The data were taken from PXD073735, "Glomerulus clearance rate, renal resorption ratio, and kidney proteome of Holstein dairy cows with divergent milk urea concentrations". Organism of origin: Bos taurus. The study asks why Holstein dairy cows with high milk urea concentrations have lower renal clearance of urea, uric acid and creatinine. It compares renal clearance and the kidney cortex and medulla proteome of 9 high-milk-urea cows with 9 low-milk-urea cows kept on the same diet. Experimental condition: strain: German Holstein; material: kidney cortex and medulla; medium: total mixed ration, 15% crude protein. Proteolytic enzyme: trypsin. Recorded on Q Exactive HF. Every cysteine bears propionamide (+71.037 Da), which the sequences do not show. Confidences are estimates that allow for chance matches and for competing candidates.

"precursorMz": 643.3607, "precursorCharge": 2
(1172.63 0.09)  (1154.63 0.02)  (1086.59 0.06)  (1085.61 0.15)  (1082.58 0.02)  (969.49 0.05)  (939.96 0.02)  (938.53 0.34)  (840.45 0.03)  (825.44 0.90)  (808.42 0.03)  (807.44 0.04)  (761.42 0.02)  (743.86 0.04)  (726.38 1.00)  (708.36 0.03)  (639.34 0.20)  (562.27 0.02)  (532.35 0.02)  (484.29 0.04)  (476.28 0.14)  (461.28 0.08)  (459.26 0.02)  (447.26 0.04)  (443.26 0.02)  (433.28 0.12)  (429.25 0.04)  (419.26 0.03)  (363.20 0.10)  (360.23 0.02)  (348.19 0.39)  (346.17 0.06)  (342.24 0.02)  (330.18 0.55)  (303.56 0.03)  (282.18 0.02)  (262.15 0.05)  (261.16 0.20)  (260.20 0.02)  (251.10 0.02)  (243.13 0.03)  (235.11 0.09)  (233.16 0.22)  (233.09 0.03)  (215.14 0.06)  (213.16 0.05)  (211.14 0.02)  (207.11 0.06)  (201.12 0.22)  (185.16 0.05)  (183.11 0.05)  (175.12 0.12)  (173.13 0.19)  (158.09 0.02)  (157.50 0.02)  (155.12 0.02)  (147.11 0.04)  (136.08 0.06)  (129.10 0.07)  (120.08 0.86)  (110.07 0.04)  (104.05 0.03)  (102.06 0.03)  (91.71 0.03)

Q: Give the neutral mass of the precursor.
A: That works out to 1284.707 Da: (m/z − 1.00728) × 2.

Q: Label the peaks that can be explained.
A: 120.08 (imm(F)); 136.08 (imm(Y)); 158.09 (y1-NH3); 173.13 (a2); 175.12 (y1); 183.11 (b2-H2O); 185.16 (internal LV-CO); 201.12 (b2); 207.11 (internal SF-CO); 213.16 (internal LV); 215.14 (internal IT); 233.09 (internal SY-H2O); 233.16 (internal FL-CO); 235.11 (internal SF); 251.10 (internal SY); 261.16 (internal FL); 262.15 (y2); 330.18 (b3-H2O); 346.17 (y3-NH3); 348.19 (b3); 360.23 (internal FLV); 363.20 (y3); 433.28 (a4); 443.26 (b4-H2O); 447.26 (internal SFLV); 459.26 (y4-NH3); 461.28 (b4); 476.28 (y4); 639.34 (y5); 708.36 (y6-H2O); 726.38 (y6); 808.42 (y7-NH3); 825.44 (y7); 938.53 (y8); 1085.61 (y9); 1154.63 (y10-H2O); 1172.63 (y10)

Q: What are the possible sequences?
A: LSFLVSYITSR - high, 99%

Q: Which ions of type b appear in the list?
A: b2, b3 and b4.

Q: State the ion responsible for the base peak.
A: The m/z 726.38 peak is y6, meaning the last 6 residues (SYITSR), charge 1+.